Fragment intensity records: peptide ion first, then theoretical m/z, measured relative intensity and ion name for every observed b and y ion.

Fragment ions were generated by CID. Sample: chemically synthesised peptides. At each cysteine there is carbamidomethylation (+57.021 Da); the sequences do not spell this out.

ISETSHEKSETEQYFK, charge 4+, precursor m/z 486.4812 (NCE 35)
(147.113, 1) y1
(201.123, 9) b2
(229.126, 1) y3^2
(293.155, 2) y4^2
(294.181, 2) y2
(328.156, 1) b6^2
(330.166, 1) b3
(376.844, 1) b10^3
(387.193, 1) y9^3
(392.677, 2) b7^2
(408.200, 6) y6^2
(410.526, 2) b11^3
(430.207, 3) y10^3
(431.214, 2) b4
(453.541, 12) b12^3
(457.245, 8) y3
(472.722, 4) y7^2
(496.227, 2) b13^3
(516.238, 2) y8^2
(518.246, 1) b5
(538.586, 13) y13^3
(550.581, 2) b14^3
(564.762, 2) b10^2
(580.285, 3) y9^2
(581.600, 100) y14^3
(585.303, 21) y4
(599.604, 1) b15^3
(615.286, 12) b11^2
(644.806, 7) y10^2
(655.305, 1) b6
(679.807, 3) b12^2
(713.336, 4) y11^2
(714.346, 3) y5
(743.836, 3) b13^2
(756.852, 3) y12^2
(784.347, 1) b7
(807.376, 16) y13^2
(815.393, 5) y6
(825.368, 5) b14^2
(871.897, 1) y14^2
(912.442, 1) b8
(944.436, 1) y7
(999.474, 1) b9
(1031.468, 1) y8
(1128.517, 1) b10
(1288.606, 1) y10

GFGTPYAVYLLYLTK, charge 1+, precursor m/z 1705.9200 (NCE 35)
(524.308, 4) y4
(623.282, 3) b6
(637.392, 11) y5
(750.476, 38) y6
(793.388, 10) b8
(913.539, 94) y7
(956.451, 25) b9
(1012.608, 25) y8
(1069.535, 41) b10
(1083.645, 25) y9
(1182.619, 49) b11
(1343.761, 100) y11
(1345.683, 89) b12
(1458.767, 66) b13
(1501.830, 52) y13
(1559.814, 31) b14
(1648.899, 6) y14

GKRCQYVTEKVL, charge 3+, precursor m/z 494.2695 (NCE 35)
(171.616, 1) b3^2
(180.136, 1) y3^2
(186.124, 1) b2
(231.170, 9) y2
(251.631, 1) b4^2
(295.181, 1) y5^2
(315.661, 1) b5^2
(342.225, 2) b3
(344.716, 1) y6^2
(359.265, 7) y3
(397.192, 15) b6^2
(446.727, 29) b7^2
(488.308, 1) y4
(490.277, 1) y8^2
(497.250, 2) b8^2
(502.255, 1) b4
(561.772, 19) b9^2
(570.292, 9) y9^2
(589.356, 25) y5
(625.819, 100) b10^2
(630.314, 4) b5
(648.342, 4) y10^2
(675.353, 34) b11^2
(688.424, 10) y6
(712.390, 1) y11^2
(793.377, 2) b6
(851.487, 2) y7
(892.446, 5) b7
(979.546, 1) y8
(993.493, 1) b8
(1122.536, 2) b9
(1139.577, 1) y9
(1250.631, 1) b10

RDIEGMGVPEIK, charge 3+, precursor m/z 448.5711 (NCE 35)
(147.113, 3) y1
(193.113, 1) b3^2
(195.123, 1) y3^2
(243.650, 5) y4^2
(257.635, 1) b4^2
(260.197, 3) y2
(272.135, 1) b2
(286.145, 1) b5^2
(293.184, 1) y5^2
(321.695, 5) y6^2
(351.666, 10) b6^2
(380.176, 8) b7^2
(385.219, 2) b3
(387.215, 3) y7^2
(389.239, 1) y3
(415.726, 12) y8^2
(429.711, 100) b8^2
(478.237, 1) b9^2
(480.247, 2) y9^2
(486.292, 59) y4
(514.262, 4) b4
(536.789, 1) y10^2
(542.758, 6) b10^2
(571.283, 16) b5
(585.361, 6) y5
(594.302, 2) y11^2
(599.300, 9) b11^2
(642.382, 22) y6
(702.324, 7) b6
(759.345, 13) b7
(773.423, 1) y7
(830.444, 1) y8
(858.414, 2) b8
(955.467, 1) b9
(1072.571, 1) y10
(1084.509, 1) b10

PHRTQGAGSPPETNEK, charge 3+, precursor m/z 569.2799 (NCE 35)
(196.114, 2) b3^2
(235.119, 7) b2
(246.638, 1) b4^2
(310.648, 5) y5^2
(310.667, 5) b5^2
(339.178, 1) b6^2
(359.174, 6) y6^2
(374.696, 14) b7^2
(390.198, 1) y3
(391.220, 3) b3
(403.207, 10) b8^2
(407.701, 100) y7^2
(446.723, 53) b9^2
(451.217, 3) y8^2
(479.727, 3) y9^2
(491.246, 17) y4
(492.268, 4) b4
(495.249, 15) b10^2
(515.246, 3) y10^2
(543.757, 7) y11^2
(543.776, 7) b11^2
(607.786, 2) y12^2
(608.297, 8) b12^2
(620.289, 6) y5
(620.326, 6) b5
(658.821, 4) b13^2
(677.348, 3) b6
(715.842, 2) b14^2
(717.341, 33) y6
(736.360, 29) y14^2
(748.385, 6) b7
(780.363, 14) b15^2
(805.406, 29) b8
(814.394, 64) y7
(892.438, 24) b9
(901.426, 6) y8
(958.448, 14) y9
(989.491, 1) b10
(1086.506, 2) y11
(1086.544, 2) b11